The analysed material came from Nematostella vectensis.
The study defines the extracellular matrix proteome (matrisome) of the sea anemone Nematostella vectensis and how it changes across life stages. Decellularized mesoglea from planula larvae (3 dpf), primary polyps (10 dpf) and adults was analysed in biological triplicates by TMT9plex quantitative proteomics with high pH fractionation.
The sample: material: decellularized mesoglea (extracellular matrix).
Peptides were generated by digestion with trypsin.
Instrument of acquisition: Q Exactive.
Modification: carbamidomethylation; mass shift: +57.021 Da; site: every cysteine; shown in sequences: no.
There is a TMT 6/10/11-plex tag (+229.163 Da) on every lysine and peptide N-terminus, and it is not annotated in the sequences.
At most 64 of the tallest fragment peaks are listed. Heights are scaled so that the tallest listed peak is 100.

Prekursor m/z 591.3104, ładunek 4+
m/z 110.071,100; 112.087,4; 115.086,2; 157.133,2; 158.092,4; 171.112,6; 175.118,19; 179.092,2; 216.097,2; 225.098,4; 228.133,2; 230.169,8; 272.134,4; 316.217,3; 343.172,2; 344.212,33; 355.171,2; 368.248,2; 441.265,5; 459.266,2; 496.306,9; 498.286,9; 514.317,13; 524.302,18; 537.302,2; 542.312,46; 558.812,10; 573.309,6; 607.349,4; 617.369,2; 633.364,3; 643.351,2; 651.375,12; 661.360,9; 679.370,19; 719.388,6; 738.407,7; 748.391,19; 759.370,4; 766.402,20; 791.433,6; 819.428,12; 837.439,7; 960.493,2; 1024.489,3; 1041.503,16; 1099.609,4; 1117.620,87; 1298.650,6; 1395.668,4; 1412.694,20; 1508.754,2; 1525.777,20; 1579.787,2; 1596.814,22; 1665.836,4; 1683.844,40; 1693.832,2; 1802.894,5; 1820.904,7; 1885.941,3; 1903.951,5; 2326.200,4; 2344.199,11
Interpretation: NPTHSAINTRPGQGENVANR
Probability: 99%
Could also be: none
Modified residues: only the fixed ones; Formula: C94[13C]4H161N34[15N]O33; Theoretical neutral mass: 2361.2101 Da; Share of listed intensity explained: 76%; Cleavages seen: 13 of 19; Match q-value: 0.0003; Source protein: SCP domain-containing protein (NEMVEDRAFT_v1g97271, A7RXY0); Position in protein: 38-57; Organism: Nematostella vectensis
Fragment assignments:
110.071 → imm(H)
112.087 → imm(R-NH3)
158.092 → y1-NH3
171.112 → internal VA
175.118 → y1
216.097 → internal NT
225.098 → internal HS
228.133 → internal IN
230.169 → cleaved tag
272.134 → y2-NH3
316.217 → a1
343.172 → y3-NH3
344.212 → b1
441.265 → b2
459.266 → y4
514.317 → a3
524.302 → b3-H2O
542.312 → b3
573.309 → y5
651.375 → a4
661.360 → b10 2+
679.370 → b4
738.407 → a5
748.391 → b5-H2O
759.370 → y7
766.402 → b5
819.428 → b6-H2O
837.439 → b6
1041.503 → y10
1298.650 → y12
1395.668 → y13-NH3
1412.694 → y13
1508.754 → y14-NH3
1525.777 → y14
1579.787 → y15-NH3
1596.814 → y15
1665.836 → y16-H2O
1683.844 → y16
1802.894 → y17-H2O
1820.904 → y17
1885.941 → b16-H2O
1903.951 → b16